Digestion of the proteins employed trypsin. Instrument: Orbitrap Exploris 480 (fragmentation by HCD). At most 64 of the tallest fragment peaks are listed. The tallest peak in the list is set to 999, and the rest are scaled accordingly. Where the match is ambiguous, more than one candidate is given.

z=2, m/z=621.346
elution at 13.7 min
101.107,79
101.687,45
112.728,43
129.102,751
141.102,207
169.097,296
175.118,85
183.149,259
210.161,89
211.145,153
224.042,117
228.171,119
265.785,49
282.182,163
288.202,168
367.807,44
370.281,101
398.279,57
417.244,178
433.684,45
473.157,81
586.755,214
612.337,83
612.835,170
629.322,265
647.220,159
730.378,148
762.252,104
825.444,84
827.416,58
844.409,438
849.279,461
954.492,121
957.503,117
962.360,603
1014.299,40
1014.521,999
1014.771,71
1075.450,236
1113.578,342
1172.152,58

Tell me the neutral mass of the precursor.
Neutral mass = 2 × (m/z − 1.00728) = 1240.677 Da.

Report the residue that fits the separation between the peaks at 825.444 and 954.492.
Gap: 129.048 | Match: glutamate (E) | Residue mass: 129.043

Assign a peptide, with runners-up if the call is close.
1. KVGINTPDELR 99%

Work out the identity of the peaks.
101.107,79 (a1)
101.687,45 (n/a)
112.728,43 (n/a)
129.102,751 (n/a)
141.102,207 (n/a)
169.097,296 (n/a)
175.118,85 (y1)
183.149,259 (n/a)
210.161,89 (b2-H2O)
211.145,153 (b2-NH3)
224.042,117 (n/a)
228.171,119 (b2)
265.785,49 (n/a)
282.182,163 (n/a)
288.202,168 (y2)
367.807,44 (n/a)
370.281,101 (a4)
398.279,57 (b4)
417.244,178 (y3)
433.684,45 (n/a)
473.157,81 (n/a)
586.755,214 (n/a)
612.337,83 (parent-H2O++)
612.835,170 (parent-NH3++)
629.322,265 (y5)
647.220,159 (n/a)
730.378,148 (y6)
762.252,104 (n/a)
825.444,84 (b8)
827.416,58 (n/a)
844.409,438 (y7)
849.279,461 (n/a)
954.492,121 (b9)
957.503,117 (y8)
962.360,603 (n/a)
1014.299,40 (n/a)
1014.521,999 (y9)
1014.771,71 (n/a)
1075.450,236 (n/a)
1113.578,342 (y10)
1172.152,58 (n/a)

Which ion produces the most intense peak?
The peak at m/z 1014.521 is assigned to y9, which represents the last 9 residues (GINTPDELR), charge 1+.

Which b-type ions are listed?
b2, b4, b8 and b9.